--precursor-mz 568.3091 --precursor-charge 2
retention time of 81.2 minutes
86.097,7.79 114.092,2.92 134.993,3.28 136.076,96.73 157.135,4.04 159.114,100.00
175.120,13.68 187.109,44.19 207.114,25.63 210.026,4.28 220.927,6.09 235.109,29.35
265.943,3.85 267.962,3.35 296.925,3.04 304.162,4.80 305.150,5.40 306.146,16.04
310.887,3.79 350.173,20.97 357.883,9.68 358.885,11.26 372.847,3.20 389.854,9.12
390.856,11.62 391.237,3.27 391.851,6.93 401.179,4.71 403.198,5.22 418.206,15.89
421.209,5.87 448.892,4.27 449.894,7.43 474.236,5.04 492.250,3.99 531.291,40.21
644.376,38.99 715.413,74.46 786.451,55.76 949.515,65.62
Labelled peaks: 175.120 (y1), 304.162 (y2), 418.206 (y3), 531.291 (y4), 644.376 (y5), 715.413 (y6), 786.451 (y7), 949.515 (y8), 187.109 (b2), 350.173 (b3), 421.209 (b4), 492.250 (b5), 401.179 (y3-NH3), 403.198 (b4-H2O), 474.236 (b5-H2O), 159.114 (a2), 207.114 (YA-CO internal), 235.109 (YA internal), 306.146 (YAA internal), 86.097 (imm L/I), 136.076 (imm Y)
Interpretation: SVYAAILNER
Match confidence: 0.99
Modified residues: none
Share of listed intensity explained: 86%
Cleavages seen: 8 of 9
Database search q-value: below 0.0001
Neutral mass: 1134.604 Da
Order not shown by the fragments: S1-V2

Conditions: enzyme=trypsin. Source instrument: Q Exactive.